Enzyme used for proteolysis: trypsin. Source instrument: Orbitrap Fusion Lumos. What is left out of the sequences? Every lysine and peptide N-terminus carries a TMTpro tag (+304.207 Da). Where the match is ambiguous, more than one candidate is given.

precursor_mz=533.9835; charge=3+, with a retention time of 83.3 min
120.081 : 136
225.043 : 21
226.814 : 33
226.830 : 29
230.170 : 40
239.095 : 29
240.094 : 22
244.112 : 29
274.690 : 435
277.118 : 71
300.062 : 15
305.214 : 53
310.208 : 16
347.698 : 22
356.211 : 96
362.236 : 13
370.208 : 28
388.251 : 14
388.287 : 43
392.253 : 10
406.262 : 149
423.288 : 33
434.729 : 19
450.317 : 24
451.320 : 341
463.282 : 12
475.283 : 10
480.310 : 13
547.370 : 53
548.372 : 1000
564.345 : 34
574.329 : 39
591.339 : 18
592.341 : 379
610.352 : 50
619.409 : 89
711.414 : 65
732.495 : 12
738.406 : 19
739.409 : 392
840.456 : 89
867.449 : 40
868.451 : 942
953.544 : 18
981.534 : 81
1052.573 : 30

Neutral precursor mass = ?
1598.929 Da. Working: subtract the proton mass 1.00728 from the m/z, then multiply by 3.

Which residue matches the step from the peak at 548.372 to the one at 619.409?
Gap: 71.037 | Match: alanine (A) | Residue mass: 71.037

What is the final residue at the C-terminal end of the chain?
K (lysine).

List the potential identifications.
TWFELAPK, probability 99%

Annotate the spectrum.
F immonium (120.08), y2++ (274.69), internal FE (277.12), cleaved tag (305.21), y3++ (310.21), b1 (406.26), y1 (451.32), y2 (548.37), a2 (564.35), b2-H2O (574.33), b2 (592.34), y3 (619.41), a3 (711.41), y4 (732.50), b3 (739.41), a4 (840.46), b4 (868.45), a5 (953.54), b5 (981.53), b6 (1052.57)